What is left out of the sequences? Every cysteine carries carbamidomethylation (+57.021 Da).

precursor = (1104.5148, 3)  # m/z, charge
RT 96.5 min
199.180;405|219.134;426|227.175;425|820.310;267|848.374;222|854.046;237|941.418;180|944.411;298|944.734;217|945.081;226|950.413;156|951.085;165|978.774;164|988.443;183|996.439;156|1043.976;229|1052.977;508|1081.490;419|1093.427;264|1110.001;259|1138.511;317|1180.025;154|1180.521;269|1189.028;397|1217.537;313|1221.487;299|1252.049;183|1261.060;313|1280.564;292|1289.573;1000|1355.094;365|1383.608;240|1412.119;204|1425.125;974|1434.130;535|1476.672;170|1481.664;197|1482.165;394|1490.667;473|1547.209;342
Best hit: KEAESCDCLQGFQLTHSLGGGTGSGMGTLLIS
How sure: 50%
Alternative assignments: KEAESCDCLQGFQLTHSLGGGTGSGMGTLLLS - 50%
Mass alone cannot separate the I and L versions.
Measured neutral mass: 3310.523 Da
Assigned peaks (top candidate):
b(25) 2+ 1289.573
b(28)-H2O 2+ 1425.125
b(28) 2+ 1434.130
b(18) 2+ 1052.977
b(29) 2+ 1490.667
y(2) 219.134
internal LL 227.175
b(19) 2+ 1081.490
internal LL-CO 199.180
b(22) 2+ 1189.028
b(29)-NH3 2+ 1482.165
b(26) 2+ 1355.094
b(30) 2+ 1547.209
b(21) 2+ 1138.511
b(24) 2+ 1261.060
b(23) 2+ 1217.537
b(10) 1221.487
b(16)-NH3 2+ 944.411
b(25)-H2O 2+ 1280.564
b(22)-NH3 2+ 1180.521
b(7) 820.310
b(9) 1093.427
b(20) 2+ 1110.001
b(27) 2+ 1383.608
b(18)-H2O 2+ 1043.976
b(29)-H2O 2+ 1481.664
b(24)-H2O 2+ 1252.049
b(17) 2+ 996.439
b(22)-H2O 2+ 1180.025

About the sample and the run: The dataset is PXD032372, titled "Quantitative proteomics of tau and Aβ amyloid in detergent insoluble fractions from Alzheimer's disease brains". Biological source: Homo sapiens. Recorded for this sample: material: frontal cortex; clinical group: Alzheimer's disease. Digestion: Lys-N. Mass spectrometer Orbitrap Eclipse, fragmentation HCD.